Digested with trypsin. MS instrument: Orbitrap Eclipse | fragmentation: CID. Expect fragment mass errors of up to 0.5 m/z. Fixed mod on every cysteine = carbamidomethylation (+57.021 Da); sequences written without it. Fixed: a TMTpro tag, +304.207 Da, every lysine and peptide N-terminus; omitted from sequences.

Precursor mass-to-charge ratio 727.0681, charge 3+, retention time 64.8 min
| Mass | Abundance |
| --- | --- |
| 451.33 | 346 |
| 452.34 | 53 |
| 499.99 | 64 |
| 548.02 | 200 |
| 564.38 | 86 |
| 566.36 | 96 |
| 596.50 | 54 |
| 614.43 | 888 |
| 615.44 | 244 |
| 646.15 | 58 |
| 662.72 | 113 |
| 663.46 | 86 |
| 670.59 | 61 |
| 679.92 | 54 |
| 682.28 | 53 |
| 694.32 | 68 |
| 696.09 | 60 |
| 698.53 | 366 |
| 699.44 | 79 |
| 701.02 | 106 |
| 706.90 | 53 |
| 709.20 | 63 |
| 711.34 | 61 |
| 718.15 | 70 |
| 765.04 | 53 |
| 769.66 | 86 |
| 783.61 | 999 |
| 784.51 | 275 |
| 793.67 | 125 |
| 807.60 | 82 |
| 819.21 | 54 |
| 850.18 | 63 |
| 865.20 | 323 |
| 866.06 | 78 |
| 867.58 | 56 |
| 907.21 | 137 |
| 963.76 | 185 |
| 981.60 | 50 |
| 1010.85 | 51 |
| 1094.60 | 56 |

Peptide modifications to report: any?
Modifications to report: none.

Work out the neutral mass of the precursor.
Applying (m/z − 1.00728) × 3 yields 2178.182 Da.

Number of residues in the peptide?
Its length is 14 residues.

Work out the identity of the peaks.
451.33 y1 +K
614.43 y2 +Y
682.28 b3 +TIY
867.58 b5 +NA
981.60 b6 +N
1094.60 b7 +I
548.02 b7(2+)
662.72 b9(2+) +DD
698.53 b10(2+) +A
783.61 b12(2+) +GI
865.20 b13(2+) +Y
452.34 y1 M+1
615.44 y2 M+1

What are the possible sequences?
- TIYNANIDDAGIYK: 99%